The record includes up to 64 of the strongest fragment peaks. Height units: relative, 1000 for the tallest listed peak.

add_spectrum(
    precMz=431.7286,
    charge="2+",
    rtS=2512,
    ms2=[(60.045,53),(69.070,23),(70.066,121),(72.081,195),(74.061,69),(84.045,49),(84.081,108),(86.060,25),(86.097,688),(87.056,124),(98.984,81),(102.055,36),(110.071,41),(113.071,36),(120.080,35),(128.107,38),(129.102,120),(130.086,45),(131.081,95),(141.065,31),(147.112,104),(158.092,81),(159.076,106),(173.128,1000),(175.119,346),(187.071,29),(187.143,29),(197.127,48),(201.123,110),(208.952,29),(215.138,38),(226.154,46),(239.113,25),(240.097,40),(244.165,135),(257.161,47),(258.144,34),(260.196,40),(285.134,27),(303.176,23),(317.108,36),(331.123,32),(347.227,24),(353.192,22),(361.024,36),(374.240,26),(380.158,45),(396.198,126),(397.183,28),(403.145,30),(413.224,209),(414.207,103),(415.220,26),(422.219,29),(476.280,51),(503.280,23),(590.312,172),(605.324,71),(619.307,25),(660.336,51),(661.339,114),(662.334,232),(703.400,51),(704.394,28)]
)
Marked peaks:
a1+ 60.045
imm(E-H2O) 84.045
imm(K-NH3) 84.081
imm(L/I) 86.097
imm(E) 102.055
y1-H2O+ 129.102
y1-NH3+ 130.086
y1+ 147.112
internal GE-CO 159.076
a2+ 173.128
internal GE 187.071
b2+ 201.123
b3+ 258.144
y2+ 260.196
y3+ 347.227
internal GEES 403.145
y6+ 662.334
Likeliest peptide: SIGEESIK, probability 99%
Molecular formula: C36H63N9O15; Mass error: -2.0 ppm; Explained intensity: 47%; Cleavages seen: 5 of 7; From protein: RING finger protein ETP1 (ETP1, P38748); Organism: Saccharomyces cerevisiae

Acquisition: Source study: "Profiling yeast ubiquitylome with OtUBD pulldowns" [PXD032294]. Taxonomy: Saccharomyces cerevisiae. Recorded for this sample: material: whole cell lysate, affinity pulldown eluate; medium: YPD; time: mid-exponential phase. Protease for the digest: trypsin. Spectrometer: Q Exactive.